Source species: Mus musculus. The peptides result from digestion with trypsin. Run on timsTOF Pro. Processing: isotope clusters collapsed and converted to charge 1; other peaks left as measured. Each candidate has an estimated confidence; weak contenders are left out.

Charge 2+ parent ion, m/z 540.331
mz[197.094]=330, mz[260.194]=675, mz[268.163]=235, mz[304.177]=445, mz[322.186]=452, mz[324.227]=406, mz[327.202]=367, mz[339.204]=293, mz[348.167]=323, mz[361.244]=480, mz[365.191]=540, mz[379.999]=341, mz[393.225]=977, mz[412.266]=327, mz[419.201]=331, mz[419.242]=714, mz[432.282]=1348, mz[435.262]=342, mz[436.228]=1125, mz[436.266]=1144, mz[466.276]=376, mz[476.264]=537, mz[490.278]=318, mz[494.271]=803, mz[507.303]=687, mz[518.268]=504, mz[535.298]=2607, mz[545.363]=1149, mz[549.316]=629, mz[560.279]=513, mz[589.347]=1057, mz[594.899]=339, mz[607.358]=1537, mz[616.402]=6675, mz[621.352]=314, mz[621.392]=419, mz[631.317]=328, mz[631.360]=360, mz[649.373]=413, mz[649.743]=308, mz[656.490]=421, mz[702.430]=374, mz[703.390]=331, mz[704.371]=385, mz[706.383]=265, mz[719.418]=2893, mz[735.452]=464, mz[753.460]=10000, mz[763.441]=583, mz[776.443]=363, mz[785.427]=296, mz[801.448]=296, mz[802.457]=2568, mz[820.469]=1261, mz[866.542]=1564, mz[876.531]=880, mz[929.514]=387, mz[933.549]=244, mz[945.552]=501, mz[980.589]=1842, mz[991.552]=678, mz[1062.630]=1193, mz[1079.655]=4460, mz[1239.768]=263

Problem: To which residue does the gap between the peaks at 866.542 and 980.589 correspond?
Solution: Spacing 114.047 -> asparagine (N), residue mass 114.043.

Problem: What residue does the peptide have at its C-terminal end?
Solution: Lysine [K].

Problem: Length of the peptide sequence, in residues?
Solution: 10 residues in total.

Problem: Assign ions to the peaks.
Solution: 260.194 (y2+ +LK), 361.244 (y3+ +T), 432.282 (y4+ +A), 545.363 (y5+ +I), 616.402 (y6+ +A), 753.460 (y7+ +H), 866.542 (y8+ +I), 980.589 (y9+ +N), 327.202 (b3+ +VNI), 535.298 (b5+ +HA), 719.418 (b7+ +IA), 820.469 (b8+ +T), 933.549 (b9+ +L), 735.452 (y7-H2O+), 197.094 (b2-NH3+), 518.268 (b5-NH3+), 631.360 (b6-NH3+), 802.457 (b8-H2O+), 507.303 (a5+), 1079.655 (precursor+), 322.186 (internal IHA), 365.191 (internal NIH), 393.225 (internal HAIA), 436.228 (internal NIHA)

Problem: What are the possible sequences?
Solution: VNIHAIATLK
Estimated probability: 99%

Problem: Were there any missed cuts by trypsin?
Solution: None present.

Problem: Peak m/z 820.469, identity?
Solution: The peak at m/z 820.469 is b8+: the first 8 residues (VNIHAIAT), charge 1+.

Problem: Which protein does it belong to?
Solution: Leucine-rich repeat-containing protein 40 (Lrrc40, Q9CRC8), residues 393 to 402.